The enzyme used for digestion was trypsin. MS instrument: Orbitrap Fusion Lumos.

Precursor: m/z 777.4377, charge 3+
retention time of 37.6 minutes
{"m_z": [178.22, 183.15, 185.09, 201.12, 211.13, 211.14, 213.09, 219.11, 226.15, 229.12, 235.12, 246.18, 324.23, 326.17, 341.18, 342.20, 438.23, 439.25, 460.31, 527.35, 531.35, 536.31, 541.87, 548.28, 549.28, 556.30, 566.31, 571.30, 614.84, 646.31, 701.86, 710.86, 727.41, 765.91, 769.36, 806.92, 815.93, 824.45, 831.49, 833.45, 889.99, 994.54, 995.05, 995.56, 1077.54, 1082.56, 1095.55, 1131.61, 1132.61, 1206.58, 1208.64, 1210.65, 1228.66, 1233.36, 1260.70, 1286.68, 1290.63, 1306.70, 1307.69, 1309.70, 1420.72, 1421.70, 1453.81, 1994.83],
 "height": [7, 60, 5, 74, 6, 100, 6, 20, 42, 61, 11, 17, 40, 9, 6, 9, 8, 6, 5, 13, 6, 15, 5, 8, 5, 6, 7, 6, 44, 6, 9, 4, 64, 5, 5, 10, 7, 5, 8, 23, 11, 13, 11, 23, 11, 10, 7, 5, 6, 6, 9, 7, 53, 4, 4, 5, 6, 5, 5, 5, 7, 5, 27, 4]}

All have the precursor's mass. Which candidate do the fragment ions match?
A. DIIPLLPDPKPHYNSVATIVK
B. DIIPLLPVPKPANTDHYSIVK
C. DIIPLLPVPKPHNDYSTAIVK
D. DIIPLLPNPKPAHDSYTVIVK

Select A (DIIPLLPDPKPHYNSVATIVK). A count of matched b and y ions gives 16 for A, 7 for B, 8 for C and 8 for D.

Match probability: 99%
Matched peaks: 246.18 (y2 +VK); 460.31 (y4 +TI); 531.35 (y5 +A); 831.49 (y8 +NSV); 1131.61 (y10 +HY); 566.31 (y10^2+); 1228.66 (y11 +P); 614.84 (y11^2+); 1453.81 (y13 +PK); 727.41 (y13^2+); 833.45 (y15^2+ +PD); 889.99 (y16^2+ +L); 995.05 (y18^2+ +PL); 229.12 (b2 +DI); 342.20 (b3 +I); 439.25 (b4 +P); 1210.65 (y11-H2O); 824.45 (y15-H2O^2+); 201.12 (a2); 183.15 (int. IP-CO); 185.09 (int. PD-CO); 211.14 (int. IP); 213.09 (int. PD); 226.15 (int. PK); 235.12 (int. PH); 324.23 (int. IIP); 326.17 (int. LPD); 341.18 (int. DPK); 438.23 (int. PDPK); 536.31 (int. PLLPD); 995.56 (y18^2+ M+1); 1132.61 (y10 M+1)